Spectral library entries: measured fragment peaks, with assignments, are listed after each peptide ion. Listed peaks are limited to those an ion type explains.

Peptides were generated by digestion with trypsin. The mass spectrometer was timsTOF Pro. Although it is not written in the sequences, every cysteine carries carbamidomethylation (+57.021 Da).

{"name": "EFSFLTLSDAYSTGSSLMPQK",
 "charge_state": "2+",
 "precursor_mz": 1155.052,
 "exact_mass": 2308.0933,
 "moz": [235.110,346.141,372.225,493.208,503.265,511.219,606.287,616.355,624.300,707.339,725.348,820.421,847.434,925.460,948.484,964.483,1035.515,1471.658,1685.797,2309.100],
 "intensity": [5,30,100,33,14,14,9,6,11,24,39,30,28,7,6,10,9,7,5,31],
 "ion": ["FS internal","b3-H2O","y3","b4-H2O","y4","b4","b5-H2O","y5","b5","b6-H2O","b6","b7-H2O","y8","b8","y9","y18-H2O^2","y10","y14","y16","parent"]}
Assignment confidence: 99%